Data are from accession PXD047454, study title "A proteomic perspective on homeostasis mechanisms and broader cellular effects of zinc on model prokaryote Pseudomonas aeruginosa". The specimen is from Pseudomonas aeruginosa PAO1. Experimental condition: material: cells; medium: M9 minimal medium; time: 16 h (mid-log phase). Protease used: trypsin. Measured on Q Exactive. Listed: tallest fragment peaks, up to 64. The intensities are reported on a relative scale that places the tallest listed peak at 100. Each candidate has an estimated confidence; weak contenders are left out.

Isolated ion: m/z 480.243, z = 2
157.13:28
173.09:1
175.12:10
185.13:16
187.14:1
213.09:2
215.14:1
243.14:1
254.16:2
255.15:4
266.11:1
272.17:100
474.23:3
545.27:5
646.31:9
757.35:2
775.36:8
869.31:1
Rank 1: ALETASDPR
Reliability: 0.99
Molecular formula: C39H66N12O16
Monoisotopic mass: 958.4720 Da
Explained intensity: 98%
Precursor neutral mass: 958.471 Da
Residues the ladder does not order: A1-L2, S6-D7
Fragment annotation: 157.13 a(2)+, 173.09 TA internal, 175.12 y(1)+, 185.13 b(2)+, 213.09 DP internal, 215.14 LE-CO internal, 243.14 LE internal, 254.16 y(2)-H2O+, 255.15 y(2)-NH3+, 272.17 y(2)+, 474.23 y(4)+, 545.27 y(5)+, 646.31 y(6)+, 757.35 y(7)-H2O+, 775.36 y(7)+